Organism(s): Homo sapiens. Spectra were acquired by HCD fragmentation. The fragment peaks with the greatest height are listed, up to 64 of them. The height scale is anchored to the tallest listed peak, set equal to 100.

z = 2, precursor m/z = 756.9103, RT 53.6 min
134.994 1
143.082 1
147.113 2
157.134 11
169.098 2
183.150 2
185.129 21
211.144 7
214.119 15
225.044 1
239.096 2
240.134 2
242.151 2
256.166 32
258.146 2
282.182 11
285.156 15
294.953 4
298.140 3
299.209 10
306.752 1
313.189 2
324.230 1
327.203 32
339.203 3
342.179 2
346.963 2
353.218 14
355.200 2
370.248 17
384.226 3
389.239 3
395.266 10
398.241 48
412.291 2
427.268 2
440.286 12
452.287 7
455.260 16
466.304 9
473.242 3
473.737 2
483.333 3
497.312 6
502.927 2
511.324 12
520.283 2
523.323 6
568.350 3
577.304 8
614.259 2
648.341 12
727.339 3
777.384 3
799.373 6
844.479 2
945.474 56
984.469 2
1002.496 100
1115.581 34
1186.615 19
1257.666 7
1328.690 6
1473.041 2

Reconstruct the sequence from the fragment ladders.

Since the precursor at m/z 756.9103 has charge 2+, its neutral mass is 1511.806 Da.

y series (read from the C-terminus; start 19.018, water plus a proton):
y1 147.113: +128.095 = K
y3 389.239: +242.126 = possibly E + L/I, or K + N
y4 520.283: +131.044 = M
y5 577.304: +57.021 = G
y6 648.341: +71.037 = A
y7 777.384: +129.043 = E
y9 945.474: +168.090 = possibly A + P
y10 1002.496: +57.022 = G
y11 1115.581: +113.085 = L/I
y12 1186.615: +71.034 = A
y13 1257.666: +71.051 = A
y14 1328.690: +71.024 = A
Gap from the last y ion to MH+: 184.12 = possibly A + L/I

Starting from a proton (1.007), the b series reads from the N-terminus:
b2 185.129: +184.122 = possibly A + L/I
b3 256.166: +71.037 = A
b4 327.203: +71.037 = A
b5 398.241: +71.038 = A
b6 511.324: +113.083 = L/I
b7 568.350: +57.026 = G

So far the sequence reads {184.122}AAALG{168.090}EAGM{242.126}K, with masses in place of the unread parts. L = Leu or Ile.

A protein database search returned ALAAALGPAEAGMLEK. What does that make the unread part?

184.122: AL, 184.121 by calculation
168.090: PA, 168.090 by calculation
242.126: LE, 242.127 by calculation
The whole peptide comes to 1511.802 Da, against 1511.806 measured.

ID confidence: 99%
Assigned peaks: 143.082 internal AA; 147.113 y1; 157.134 a2; 169.098 internal PA; 185.129 b2; 214.119 internal AAA; 242.151 internal ALG; 256.166 b3; 258.146 y2-H2O; 298.140 internal PAE; 299.209 a4; 313.189 internal AALG; 327.203 b4; 339.203 internal ALGP; 370.248 a5; 389.239 y3; 398.241 b5; 473.242 y9²⁺; 483.333 a6; 511.324 b6; 520.283 y4; 568.350 b7; 577.304 y5; 648.341 y6; 777.384 y7; 945.474 y9; 1002.496 y10; 1115.581 y11; 1186.615 y12; 1257.666 y13; 1328.690 y14